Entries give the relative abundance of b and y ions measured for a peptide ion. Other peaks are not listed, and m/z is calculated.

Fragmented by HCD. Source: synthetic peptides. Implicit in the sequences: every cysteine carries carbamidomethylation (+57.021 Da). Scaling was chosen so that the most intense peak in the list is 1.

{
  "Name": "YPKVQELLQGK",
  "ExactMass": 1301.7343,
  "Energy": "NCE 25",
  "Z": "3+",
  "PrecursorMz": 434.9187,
  "msms": {"147.113": [0.02, "y(1)"],"204.134": [0.05, "y(2)"],"223.142": [0.01, "y(4)^2"],"332.193": [0.05, "y(3)"],"373.198": [0.02, "b(6)^2"],"429.740": [0.02, "b(7)^2"],"445.277": [0.14, "y(4)"],"521.816": [0.11, "y(9)^2"],"558.361": [0.07, "y(5)"],"570.343": [1.00, "y(10)^2"],"616.345": [0.01, "b(5)"],"687.404": [0.04, "y(6)"],"745.388": [0.04, "b(6)"],"815.462": [0.03, "y(7)"],"858.472": [0.01, "b(7)"],"914.531": [0.07, "y(8)"]}
}

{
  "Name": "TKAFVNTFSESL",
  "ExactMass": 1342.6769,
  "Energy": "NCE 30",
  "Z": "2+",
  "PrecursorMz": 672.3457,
  "msms": {"132.102": [0.33, "y(1)"],"219.134": [1.00, "y(2)"],"230.150": [0.16, "b(2)"],"301.187": [0.06, "b(3)"],"348.177": [0.05, "y(3)"],"435.209": [0.06, "y(4)"],"448.255": [0.14, "b(4)"],"498.761": [0.05, "b(9)^2"],"547.324": [0.19, "b(5)"],"582.277": [0.06, "y(5)"],"661.367": [0.09, "b(6)"],"762.414": [0.18, "b(7)"],"909.483": [0.15, "b(8)"],"996.515": [0.17, "b(9)"],"1125.557": [0.26, "b(10)"],"1212.589": [0.09, "b(11)"]}
}

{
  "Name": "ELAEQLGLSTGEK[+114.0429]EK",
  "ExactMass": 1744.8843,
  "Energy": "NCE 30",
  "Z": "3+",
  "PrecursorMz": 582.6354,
  "msms": {"147.113": [0.10, "y(1)"],"243.134": [0.18, "b(2)"],"276.155": [0.08, "y(2)"],"314.171": [0.05, "b(3)"],"324.172": [0.03, "y(4)^2"],"352.682": [0.05, "y(5)^2"],"403.206": [0.20, "y(6)^2"],"443.214": [0.04, "b(4)"],"446.722": [0.23, "y(7)^2"],"503.264": [0.07, "y(8)^2"],"518.293": [0.24, "y(3)"],"531.775": [0.16, "y(9)^2"],"571.272": [0.12, "b(5)"],"588.317": [0.19, "y(10)^2"],"647.336": [0.19, "y(4)"],"652.346": [0.13, "y(11)^2"],"684.356": [0.05, "b(6)"],"704.357": [0.88, "y(5)"],"716.868": [0.09, "y(12)^2"],"741.378": [0.19, "b(7)"],"752.386": [0.14, "y(13)^2"],"805.405": [0.58, "y(6)"],"854.462": [0.04, "b(8)"],"892.437": [1.00, "y(7)"],"1005.521": [0.14, "y(8)"],"1062.543": [0.44, "y(9)"],"1175.627": [0.12, "y(10)"]}
}

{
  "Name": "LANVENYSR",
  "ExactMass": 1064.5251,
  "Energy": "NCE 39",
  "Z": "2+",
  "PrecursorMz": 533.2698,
  "msms": {"175.119": [0.24, "y(1)"],"185.128": [0.45, "b(2)"],"262.151": [0.12, "y(2)"],"299.171": [0.29, "b(3)"],"398.240": [0.02, "b(4)"],"425.214": [0.14, "y(3)"],"539.257": [0.60, "y(4)"],"668.300": [1.00, "y(5)"],"767.368": [0.42, "y(6)"],"881.411": [0.68, "y(7)"],"952.448": [0.37, "y(8)"]}
}

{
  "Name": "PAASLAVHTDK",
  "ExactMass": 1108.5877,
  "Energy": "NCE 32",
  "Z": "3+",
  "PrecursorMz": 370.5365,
  "msms": {"147.113": [0.39, "y(1)"],"169.097": [0.65, "b(2)"],"240.134": [0.41, "b(3)"],"250.627": [0.32, "y(4)^2"],"262.140": [0.23, "y(2)"],"300.161": [0.09, "y(5)^2"],"327.166": [0.40, "b(4)"],"335.680": [0.12, "y(6)^2"],"363.187": [0.73, "y(3)"],"374.211": [0.02, "b(8)^2"],"392.222": [0.15, "y(7)^2"],"435.738": [0.14, "y(8)^2"],"440.250": [0.21, "b(5)"],"471.256": [0.05, "y(9)^2"],"500.246": [1.00, "y(4)"],"506.775": [0.01, "y(10)^2"],"511.287": [0.15, "b(6)"],"599.315": [0.44, "y(5)"],"610.356": [0.03, "b(7)"],"670.352": [0.95, "y(6)"],"783.436": [0.22, "y(7)"],"870.468": [0.29, "y(8)"],"941.505": [0.04, "y(9)"]}
}